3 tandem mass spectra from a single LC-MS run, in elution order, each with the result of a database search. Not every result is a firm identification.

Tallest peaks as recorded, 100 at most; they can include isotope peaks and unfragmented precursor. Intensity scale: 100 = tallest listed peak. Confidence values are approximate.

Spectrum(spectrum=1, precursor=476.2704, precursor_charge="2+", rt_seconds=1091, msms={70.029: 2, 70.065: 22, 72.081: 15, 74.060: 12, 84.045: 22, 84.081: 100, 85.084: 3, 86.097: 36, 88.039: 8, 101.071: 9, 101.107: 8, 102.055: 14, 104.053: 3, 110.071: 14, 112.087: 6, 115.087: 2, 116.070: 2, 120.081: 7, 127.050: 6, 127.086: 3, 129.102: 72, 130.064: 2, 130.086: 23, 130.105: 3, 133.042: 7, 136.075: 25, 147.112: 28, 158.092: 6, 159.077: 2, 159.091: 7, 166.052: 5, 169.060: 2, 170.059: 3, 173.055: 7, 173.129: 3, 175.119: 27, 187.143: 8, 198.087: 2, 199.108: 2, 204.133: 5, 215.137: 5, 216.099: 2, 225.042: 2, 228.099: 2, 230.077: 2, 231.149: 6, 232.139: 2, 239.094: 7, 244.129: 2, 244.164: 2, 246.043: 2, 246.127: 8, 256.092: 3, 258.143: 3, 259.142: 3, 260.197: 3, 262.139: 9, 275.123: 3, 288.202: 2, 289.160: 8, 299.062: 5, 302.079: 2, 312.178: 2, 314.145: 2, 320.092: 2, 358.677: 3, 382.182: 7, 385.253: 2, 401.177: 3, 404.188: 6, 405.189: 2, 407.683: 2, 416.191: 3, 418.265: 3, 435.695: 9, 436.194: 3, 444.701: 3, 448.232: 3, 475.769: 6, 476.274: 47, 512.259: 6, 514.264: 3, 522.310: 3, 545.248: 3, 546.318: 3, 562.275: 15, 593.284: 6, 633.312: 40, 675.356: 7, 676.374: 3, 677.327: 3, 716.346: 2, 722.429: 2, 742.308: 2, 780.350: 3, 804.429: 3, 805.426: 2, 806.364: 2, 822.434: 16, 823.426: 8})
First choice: unassigned

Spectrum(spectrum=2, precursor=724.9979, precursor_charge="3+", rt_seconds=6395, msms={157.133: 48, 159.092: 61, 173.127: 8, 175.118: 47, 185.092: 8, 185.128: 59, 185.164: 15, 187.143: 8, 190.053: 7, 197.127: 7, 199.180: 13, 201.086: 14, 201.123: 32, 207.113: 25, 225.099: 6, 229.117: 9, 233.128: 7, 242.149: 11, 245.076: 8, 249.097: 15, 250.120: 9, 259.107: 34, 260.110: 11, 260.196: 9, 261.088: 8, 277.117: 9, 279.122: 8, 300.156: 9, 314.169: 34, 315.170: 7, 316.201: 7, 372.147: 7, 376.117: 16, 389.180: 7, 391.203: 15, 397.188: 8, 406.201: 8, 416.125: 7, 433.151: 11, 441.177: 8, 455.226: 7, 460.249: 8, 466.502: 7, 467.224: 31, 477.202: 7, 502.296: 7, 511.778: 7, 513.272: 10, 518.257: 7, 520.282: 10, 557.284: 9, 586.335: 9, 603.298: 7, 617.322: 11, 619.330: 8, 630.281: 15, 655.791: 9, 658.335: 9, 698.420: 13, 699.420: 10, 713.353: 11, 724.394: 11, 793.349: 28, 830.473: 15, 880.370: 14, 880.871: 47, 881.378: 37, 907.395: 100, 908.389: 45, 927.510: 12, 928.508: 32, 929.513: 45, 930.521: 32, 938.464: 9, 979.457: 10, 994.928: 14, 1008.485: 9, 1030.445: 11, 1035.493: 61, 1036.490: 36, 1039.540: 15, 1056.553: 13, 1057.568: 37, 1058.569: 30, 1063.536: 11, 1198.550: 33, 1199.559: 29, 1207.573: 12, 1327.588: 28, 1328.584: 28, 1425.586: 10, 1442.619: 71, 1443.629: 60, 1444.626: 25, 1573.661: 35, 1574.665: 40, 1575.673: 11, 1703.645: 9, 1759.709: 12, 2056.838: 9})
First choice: no confident match

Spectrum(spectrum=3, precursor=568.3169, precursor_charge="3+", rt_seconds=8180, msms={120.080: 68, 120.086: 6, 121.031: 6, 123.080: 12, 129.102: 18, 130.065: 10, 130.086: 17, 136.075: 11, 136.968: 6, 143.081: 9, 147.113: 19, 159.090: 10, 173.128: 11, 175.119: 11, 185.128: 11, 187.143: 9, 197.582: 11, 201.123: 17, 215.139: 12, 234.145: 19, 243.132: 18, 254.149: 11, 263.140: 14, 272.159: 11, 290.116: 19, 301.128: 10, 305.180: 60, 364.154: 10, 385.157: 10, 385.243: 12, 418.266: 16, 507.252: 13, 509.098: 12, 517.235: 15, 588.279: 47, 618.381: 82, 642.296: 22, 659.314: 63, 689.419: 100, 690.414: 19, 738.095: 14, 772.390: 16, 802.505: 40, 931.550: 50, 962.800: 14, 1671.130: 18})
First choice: none found

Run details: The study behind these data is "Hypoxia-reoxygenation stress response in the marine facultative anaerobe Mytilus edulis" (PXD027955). Source organism: Mytilus edulis. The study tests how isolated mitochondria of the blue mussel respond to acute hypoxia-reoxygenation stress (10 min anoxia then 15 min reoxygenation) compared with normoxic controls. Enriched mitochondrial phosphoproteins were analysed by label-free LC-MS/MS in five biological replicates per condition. Digestive gland mitochondria; Pro-Q Diamond phosphoprotein enrichment; short SDS-PAGE, in-gel reduction, alkylation, trypsin digestion, StageTip cleanup; nano-LC reversed phase ESI-MS/MS on Q Exactive Plus, label-free. The sample: material: digestive gland mitochondria; extract: phosphoprotein enrichment; treatment: hypoxia-reoxygenation (10 min anoxia, 15 min reoxygenation). The digest was prepared with trypsin.